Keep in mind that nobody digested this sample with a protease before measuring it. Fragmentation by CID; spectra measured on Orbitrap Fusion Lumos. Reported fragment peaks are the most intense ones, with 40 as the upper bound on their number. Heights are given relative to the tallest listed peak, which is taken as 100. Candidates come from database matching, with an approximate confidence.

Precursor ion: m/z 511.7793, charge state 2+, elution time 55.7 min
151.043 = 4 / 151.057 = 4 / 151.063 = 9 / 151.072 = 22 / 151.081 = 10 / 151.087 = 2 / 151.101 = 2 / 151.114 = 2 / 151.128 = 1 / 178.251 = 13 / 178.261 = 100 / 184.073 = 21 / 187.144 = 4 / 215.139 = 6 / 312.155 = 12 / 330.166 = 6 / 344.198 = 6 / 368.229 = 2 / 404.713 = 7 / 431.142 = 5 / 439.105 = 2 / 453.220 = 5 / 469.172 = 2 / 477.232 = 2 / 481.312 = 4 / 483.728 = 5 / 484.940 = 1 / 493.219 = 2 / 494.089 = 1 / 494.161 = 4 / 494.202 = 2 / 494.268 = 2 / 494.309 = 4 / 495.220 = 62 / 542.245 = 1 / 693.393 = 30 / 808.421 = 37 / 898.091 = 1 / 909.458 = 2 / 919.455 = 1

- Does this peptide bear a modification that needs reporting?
  No.

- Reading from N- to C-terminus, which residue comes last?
  The residue is leucine or isoleucine (L/I).

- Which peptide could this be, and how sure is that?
  LTDPDIHVL
Reliability: 99%
Next best: none

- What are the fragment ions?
  y3 at 368.229 | y4 at 481.312 | y6 at 693.393 | y7 at 808.421 | y7^2 at 404.713 | y8 at 909.458 | b2 at 215.139 | b3 at 330.166 | b5 at 542.245 | b3-H2O at 312.155 | a2 at 187.144